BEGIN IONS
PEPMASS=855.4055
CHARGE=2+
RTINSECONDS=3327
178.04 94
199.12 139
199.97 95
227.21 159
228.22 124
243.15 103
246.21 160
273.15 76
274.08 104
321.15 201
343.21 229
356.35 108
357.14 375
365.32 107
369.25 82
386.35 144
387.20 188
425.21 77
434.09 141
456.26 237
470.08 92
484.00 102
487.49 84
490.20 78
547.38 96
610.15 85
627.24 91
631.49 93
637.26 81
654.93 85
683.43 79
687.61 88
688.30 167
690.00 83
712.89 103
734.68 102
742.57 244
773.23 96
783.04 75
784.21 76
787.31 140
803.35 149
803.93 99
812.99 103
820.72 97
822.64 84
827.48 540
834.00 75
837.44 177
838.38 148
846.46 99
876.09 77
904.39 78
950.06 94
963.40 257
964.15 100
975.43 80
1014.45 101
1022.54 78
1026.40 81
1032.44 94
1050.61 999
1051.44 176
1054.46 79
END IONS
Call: ILC[Carbamidomethyl]C[Carbamidomethyl]ISC[Carbamidomethyl]N[Deamidated]SNIQVK
ID confidence: 95%
Runners-up: ILC[Carbamidomethyl]C[Carbamidomethyl]ISC[Carbamidomethyl]NSN[Deamidated]IQVK (confidence 5%)
The fragments leave the site open.
Molecular formula: C69H120N20O24S3; Mass error: +1.1 ppm; Cleavages seen: 9 of 13; Protein's organism: Mus musculus
Assigned peaks, assuming the first:
246.21 → y2
487.49 → y4
688.30 → y6
803.35 → y7
963.40 → y8
1050.61 → y9
742.57 → y12(2+)
227.21 → b2
387.20 → b3
547.38 → b4
1022.54 → b8
357.14 → y3-17
1032.44 → y9-18
369.25 → b3-18
199.12 → a2
846.46 → parent-18(2+)
1051.44 → y9 isotope

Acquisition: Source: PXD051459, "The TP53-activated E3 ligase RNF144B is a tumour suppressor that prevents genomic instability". The material is from Mus musculus. The study asks which proteins the TP53 target E3 ubiquitin ligase RNF144B controls during suppression of transformation. Oncogene-expressing (E1A and HRas G12V) mouse embryonic fibroblasts carrying a control shRNA against Renilla luciferase or an shRNA against Rnf144b were compared by label-free steady-state proteomics in three biological replicates each. Sample conditions: material: oncogene-expressing (E1A, HRas G12V) mouse embryonic fibroblasts; genotype: Rnf144b knockdown (shRNA); medium: DMEM with 10% FBS. Digestion of the proteins employed trypsin. Instrument: Orbitrap Eclipse, HCD. Fragment tolerance: 0.5 m/z.